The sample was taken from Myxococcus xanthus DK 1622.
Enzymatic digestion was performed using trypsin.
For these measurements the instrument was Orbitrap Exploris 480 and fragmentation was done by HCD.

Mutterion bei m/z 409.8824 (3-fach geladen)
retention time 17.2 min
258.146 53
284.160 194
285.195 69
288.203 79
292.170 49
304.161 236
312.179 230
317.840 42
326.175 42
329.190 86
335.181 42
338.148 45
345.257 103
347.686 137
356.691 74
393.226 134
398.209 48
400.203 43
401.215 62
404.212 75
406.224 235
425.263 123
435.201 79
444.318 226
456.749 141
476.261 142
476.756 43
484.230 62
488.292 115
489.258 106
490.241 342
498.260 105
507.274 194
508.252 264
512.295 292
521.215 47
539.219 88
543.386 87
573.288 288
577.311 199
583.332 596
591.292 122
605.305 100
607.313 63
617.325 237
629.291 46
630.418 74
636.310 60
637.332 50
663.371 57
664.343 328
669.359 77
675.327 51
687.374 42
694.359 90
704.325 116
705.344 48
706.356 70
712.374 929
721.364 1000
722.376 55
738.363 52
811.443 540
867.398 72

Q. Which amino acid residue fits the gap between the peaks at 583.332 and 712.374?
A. Difference 129.042, in line with glutamate (E) (residue mass 129.043).

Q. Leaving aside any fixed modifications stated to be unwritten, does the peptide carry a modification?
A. None to report.

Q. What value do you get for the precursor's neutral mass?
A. Result 1226.625 Da; calc: (m/z − 1.00728) × 3.

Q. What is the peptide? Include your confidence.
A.
1) DVTTVEASLHR [secure, 99%]

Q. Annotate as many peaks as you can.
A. y5 2+ 292.170, y2 312.179, y6-H2O 2+ 347.686, y6 2+ 356.691, precursor-NH3 3+ 404.212, y7 2+ 406.224, y3 425.263, y8 2+ 456.749, b5-H2O 498.260, y9 2+ 507.274, y4 512.295, y5 583.332, y6-H2O 694.359, y6 712.374, y7 811.443
Probable second peptide in the scan: TEKEFTWER [z=3] - y2 304.161, y3 490.241, y4 591.292, y5 738.363, y6 867.398